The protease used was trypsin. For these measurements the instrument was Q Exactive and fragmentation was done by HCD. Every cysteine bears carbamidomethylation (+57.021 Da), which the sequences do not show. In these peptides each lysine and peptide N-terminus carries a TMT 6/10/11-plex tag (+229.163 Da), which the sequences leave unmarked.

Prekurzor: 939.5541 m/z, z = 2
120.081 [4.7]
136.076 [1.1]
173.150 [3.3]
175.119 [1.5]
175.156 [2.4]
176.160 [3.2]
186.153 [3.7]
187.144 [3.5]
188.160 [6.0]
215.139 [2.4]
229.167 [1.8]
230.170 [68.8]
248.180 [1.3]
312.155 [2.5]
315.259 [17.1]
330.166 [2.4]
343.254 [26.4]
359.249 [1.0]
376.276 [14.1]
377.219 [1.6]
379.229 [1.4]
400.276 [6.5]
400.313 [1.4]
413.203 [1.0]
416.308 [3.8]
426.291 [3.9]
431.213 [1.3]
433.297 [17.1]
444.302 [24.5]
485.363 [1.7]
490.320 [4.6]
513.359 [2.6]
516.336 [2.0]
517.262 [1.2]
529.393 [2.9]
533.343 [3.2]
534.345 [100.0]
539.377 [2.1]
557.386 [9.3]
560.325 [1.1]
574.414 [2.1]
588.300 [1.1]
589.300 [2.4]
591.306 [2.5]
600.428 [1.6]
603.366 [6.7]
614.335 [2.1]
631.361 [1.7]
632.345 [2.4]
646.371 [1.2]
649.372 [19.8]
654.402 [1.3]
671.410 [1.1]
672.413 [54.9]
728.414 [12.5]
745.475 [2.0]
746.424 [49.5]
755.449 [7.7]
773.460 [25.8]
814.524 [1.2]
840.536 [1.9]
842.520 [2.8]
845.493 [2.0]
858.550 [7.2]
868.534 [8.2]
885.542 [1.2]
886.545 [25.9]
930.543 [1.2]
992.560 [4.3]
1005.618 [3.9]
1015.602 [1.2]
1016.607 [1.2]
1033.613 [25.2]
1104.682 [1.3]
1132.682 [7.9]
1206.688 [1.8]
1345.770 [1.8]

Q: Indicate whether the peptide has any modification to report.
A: Modified: yes (deamidation on N10).

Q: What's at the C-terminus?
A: Lysine, symbol K.

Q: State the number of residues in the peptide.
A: It has 13 residues.

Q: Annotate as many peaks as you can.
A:
| m/z | ion |
|---|---|
| 376.276 | y1 |
| 433.297 | y2 |
| 534.345 | y3 |
| 649.372 | y4 |
| 746.424 | y5 |
| 845.493 | y6 |
| 992.560 | y7 |
| 1206.688 | y9 |
| 343.254 | b1 |
| 444.302 | b2 |
| 557.386 | b3 |
| 672.413 | b4 |
| 773.460 | b5 |
| 886.545 | b6 |
| 1033.613 | b7 |
| 1132.682 | b8 |
| 359.249 | y1-NH3 |
| 516.336 | y3-H2O |
| 631.361 | y4-H2O |
| 632.345 | y4-NH3 |
| 728.414 | y5-H2O |
| 426.291 | b2-H2O |
| 539.377 | b3-H2O |
| 654.402 | b4-H2O |
| 755.449 | b5-H2O |
| 868.534 | b6-H2O |
| 1015.602 | b7-H2O |
| 315.259 | a1 |
| 416.308 | a2 |
| 529.393 | a3 |
| 858.550 | a6 |
| 1005.618 | a7 |
| 1104.682 | a8 |
| 930.543 | precursor-H2O^2 |
| 187.144 | int TL-CO |
| 215.139 | int TL |
| 312.155 | int VPN(deam) |
| 330.166 | int TLD |
| 413.203 | int VPN(deam)T |
| 431.213 | int TLDT |
| 120.081 | Imm-F |
| 230.170 | whole tag |
| 1016.607 | b7-H2O+i |

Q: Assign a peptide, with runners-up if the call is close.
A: {"LTLDTIFVPN(deam)TGK": "99%"}

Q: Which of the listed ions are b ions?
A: b1, b2, b3, b4, b5, b6, b7 and b8.